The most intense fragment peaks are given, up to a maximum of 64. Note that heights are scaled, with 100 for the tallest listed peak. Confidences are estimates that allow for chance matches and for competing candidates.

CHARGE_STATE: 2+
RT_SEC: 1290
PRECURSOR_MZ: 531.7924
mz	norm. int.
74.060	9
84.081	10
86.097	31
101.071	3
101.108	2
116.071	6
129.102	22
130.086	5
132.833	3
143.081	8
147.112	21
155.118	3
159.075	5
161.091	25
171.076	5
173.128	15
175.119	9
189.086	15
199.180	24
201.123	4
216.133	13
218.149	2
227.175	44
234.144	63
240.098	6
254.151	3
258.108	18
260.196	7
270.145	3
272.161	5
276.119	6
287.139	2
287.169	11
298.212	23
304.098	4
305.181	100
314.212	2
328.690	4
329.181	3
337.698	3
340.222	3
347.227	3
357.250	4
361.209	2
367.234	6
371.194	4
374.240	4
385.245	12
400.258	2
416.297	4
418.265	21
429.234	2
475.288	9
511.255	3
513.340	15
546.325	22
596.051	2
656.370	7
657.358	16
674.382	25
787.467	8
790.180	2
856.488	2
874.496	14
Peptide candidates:
#1 TSSIQATNLK, probability 0.99
Modified residues: none
Molecular formula: C44H79N13O17
Precursor error: -1.4 ppm
Share of listed intensity explained: 41%
Backbone bonds with an ion: 8 of 9
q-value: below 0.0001
Precursor neutral mass: 1061.570 Da
Explained peaks:
ion	m/z
a1	74.060
immonium K-NH3	84.081
immonium L/I	86.097
immonium Q	101.071
immonium K	101.108
y1-H2O	129.102
y1-NH3	130.086
y1	147.112
a2	161.091
b2-H2O	171.076
b2	189.086
b3-H2O	258.108
y2	260.196
b3	276.119
y6-H2O++	328.690
y6-NH3++	329.181
y6++	337.698
b4-H2O	371.194
y3	374.240
y4	475.288
y5	546.325
y6-H2O	656.370
y6-NH3	657.358
y6	674.382
y7	787.467
y8-H2O	856.488
y8	874.496

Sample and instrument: The sample originates from Maribacter sp. MAR_2009_72. Experimental condition: strain: MAR_2009_72 (DSM 29384); material: cells; medium: HaHa_100V with 0.3 g/L casamino acids; treatment: galactose; dose: 2 g/L; time: harvest at OD600 0.25. Proteolysis: trypsin. Spectra were acquired by HCD fragmentation; the instrument was Q Exactive HF.